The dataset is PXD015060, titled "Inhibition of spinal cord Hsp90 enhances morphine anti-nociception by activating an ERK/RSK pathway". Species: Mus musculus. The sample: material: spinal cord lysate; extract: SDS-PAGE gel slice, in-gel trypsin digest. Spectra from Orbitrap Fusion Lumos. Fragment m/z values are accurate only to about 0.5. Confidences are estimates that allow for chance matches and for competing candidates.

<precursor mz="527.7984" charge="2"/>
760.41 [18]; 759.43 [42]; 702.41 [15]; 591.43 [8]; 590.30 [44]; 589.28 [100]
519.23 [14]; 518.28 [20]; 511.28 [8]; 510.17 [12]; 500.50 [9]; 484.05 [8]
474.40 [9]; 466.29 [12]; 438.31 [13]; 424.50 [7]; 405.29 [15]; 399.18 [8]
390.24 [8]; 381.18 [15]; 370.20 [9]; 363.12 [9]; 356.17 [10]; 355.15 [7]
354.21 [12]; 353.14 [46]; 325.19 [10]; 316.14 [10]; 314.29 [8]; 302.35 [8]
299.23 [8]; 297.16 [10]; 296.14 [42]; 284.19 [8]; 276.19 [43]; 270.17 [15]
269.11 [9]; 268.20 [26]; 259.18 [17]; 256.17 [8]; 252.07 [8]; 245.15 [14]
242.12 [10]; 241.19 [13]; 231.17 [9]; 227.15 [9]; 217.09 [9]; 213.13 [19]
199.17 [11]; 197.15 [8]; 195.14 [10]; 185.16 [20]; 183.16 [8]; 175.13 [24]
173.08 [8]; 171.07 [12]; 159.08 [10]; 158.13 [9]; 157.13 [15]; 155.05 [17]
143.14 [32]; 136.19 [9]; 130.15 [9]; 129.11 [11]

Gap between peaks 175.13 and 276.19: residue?
Spacing 101.06 -> threonine (T), residue mass 101.05.

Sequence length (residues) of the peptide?
Residues: 10.

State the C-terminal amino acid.
Residue: arginine (R).

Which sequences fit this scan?
[Ammonia-loss]-QAIGIALETR - very strong, 99%

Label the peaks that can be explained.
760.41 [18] [y_7+ M+1]; 759.43 [42] [y_7+]; 702.41 [15] [y_6+]; 591.43 [8] [unassigned]; 590.30 [44] [y_5+ M+1]; 589.28 [100] [y_5+]
519.23 [14] [unassigned]; 518.28 [20] [y_4+]; 511.28 [8] [unassigned]; 510.17 [12] [unassigned]; 500.50 [9] [unassigned]; 484.05 [8] [unassigned]
474.40 [9] [unassigned]; 466.29 [12] [b_5+]; 438.31 [13] [unassigned]; 424.50 [7] [unassigned]; 405.29 [15] [y_3+]; 399.18 [8] [unassigned]
390.24 [8] [unassigned]; 381.18 [15] [unassigned]; 370.20 [9] [unassigned]; 363.12 [9] [unassigned]; 356.17 [10] [unassigned]; 355.15 [7] [unassigned]
354.21 [12] [b_4+ M+1]; 353.14 [46] [b_4+]; 325.19 [10] [a_4+]; 316.14 [10] [unassigned]; 314.29 [8] [unassigned]; 302.35 [8] [unassigned]
299.23 [8] [unassigned]; 297.16 [10] [unassigned]; 296.14 [42] [b_3+]; 284.19 [8] [unassigned]; 276.19 [43] [y_2+]; 270.17 [15] [unassigned]
269.11 [9] [unassigned]; 268.20 [26] [a_3+]; 259.18 [17] [y_2-NH3+]; 256.17 [8] [unassigned]; 252.07 [8] [unassigned]; 245.15 [14] [unassigned]
242.12 [10] [unassigned]; 241.19 [13] [unassigned]; 231.17 [9] [unassigned]; 227.15 [9] [unassigned]; 217.09 [9] [unassigned]; 213.13 [19] [unassigned]
199.17 [11] [unassigned]; 197.15 [8] [unassigned]; 195.14 [10] [unassigned]; 185.16 [20] [unassigned]; 183.16 [8] [b_2+]; 175.13 [24] [y_1+]
173.08 [8] [unassigned]; 171.07 [12] [unassigned]; 159.08 [10] [unassigned]; 158.13 [9] [unassigned]; 157.13 [15] [y_1-H2O+]; 155.05 [17] [a_2+]
143.14 [32] [unassigned]; 136.19 [9] [unassigned]; 130.15 [9] [unassigned]; 129.11 [11] [unassigned]

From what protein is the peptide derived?
26S proteasome non-ATPase regulatory subunit 1 (Psmd1, Q3TXS7), residues 149 to 158.

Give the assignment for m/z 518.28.
The ion at m/z 518.28 is y_4+, corresponding to the last 4 residues (LETR), charge 1+.

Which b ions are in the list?
b2, b3, b4 and b5.

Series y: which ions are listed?
y1, y2, y3, y4, y5, y6 and y7.